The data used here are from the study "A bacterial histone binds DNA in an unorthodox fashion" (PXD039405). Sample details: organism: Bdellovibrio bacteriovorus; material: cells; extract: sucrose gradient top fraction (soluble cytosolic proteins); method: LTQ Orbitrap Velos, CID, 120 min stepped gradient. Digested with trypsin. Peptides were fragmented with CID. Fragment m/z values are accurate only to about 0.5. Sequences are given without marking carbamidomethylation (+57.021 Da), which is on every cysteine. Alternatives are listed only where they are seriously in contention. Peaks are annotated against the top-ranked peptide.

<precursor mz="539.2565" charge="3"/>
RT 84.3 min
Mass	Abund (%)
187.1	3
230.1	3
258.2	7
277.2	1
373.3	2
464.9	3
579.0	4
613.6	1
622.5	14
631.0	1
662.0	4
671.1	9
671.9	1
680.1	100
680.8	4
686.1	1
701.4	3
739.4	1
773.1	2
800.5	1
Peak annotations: 739.4 (y7), 579.0 (y11 2+), 622.5 (y12 2+), 680.1 (y13 2+), 773.1 (y14 2+), 258.2 (b2), 187.1 (b3 2+), 671.1 (y13-H2O 2+), 230.1 (a2)
Putative peptide: AWDSTMNAGDVALHK
Est. probability: 90%
Formula: C69H106N20O23S | Monoisotopic mass: 1614.7460 Da | Precursor error: +1.0 ppm | Intensity explained: 86% | Bond coverage: 5 of 14 | Neutral mass: 1614.748 Da | Order taken from the database: T5-A8, G9-K15